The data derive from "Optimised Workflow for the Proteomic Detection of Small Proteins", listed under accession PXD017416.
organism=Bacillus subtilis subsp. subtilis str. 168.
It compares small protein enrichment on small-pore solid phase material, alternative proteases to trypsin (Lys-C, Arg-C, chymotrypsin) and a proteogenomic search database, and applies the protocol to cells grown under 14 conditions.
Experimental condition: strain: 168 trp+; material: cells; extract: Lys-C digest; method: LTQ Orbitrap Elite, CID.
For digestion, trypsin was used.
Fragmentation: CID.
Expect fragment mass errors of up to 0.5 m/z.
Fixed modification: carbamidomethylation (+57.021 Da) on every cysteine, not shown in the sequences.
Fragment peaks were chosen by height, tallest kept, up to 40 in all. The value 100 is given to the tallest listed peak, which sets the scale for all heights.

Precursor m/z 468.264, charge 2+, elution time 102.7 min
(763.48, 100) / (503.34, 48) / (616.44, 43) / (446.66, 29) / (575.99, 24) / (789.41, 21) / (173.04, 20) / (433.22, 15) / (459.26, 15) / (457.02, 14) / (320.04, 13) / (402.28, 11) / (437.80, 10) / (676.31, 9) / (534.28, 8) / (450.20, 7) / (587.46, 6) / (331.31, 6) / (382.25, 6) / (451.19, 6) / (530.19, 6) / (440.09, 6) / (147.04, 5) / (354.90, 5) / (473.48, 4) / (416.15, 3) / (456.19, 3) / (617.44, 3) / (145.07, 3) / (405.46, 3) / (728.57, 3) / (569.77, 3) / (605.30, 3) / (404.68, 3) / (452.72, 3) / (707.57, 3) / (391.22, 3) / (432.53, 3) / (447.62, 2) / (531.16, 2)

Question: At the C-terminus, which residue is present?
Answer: K, lysine.

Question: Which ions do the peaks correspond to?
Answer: 147.04 is y1, 331.31 is y3, 402.28 is y4, 503.34 is y5, 616.44 is y6, 763.48 is y7, 382.25 is y7 2+, 173.04 is b1, 320.04 is b2, 433.22 is b3, 534.28 is b4, 605.30 is b5, 676.31 is b6, 789.41 is b7, 145.07 is a1, 459.26 is prec-H2O 2+, 617.44 is y6 isotope

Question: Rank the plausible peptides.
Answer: {"[+43.0058]-EFITAAIK": 0.90}

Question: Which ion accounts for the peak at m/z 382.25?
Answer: m/z 382.25 is identified as y7 2+, representing the last 7 residues (FITAAIK), charge 2+.

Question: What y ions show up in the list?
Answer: y1, y3, y4, y5, y6 and y7.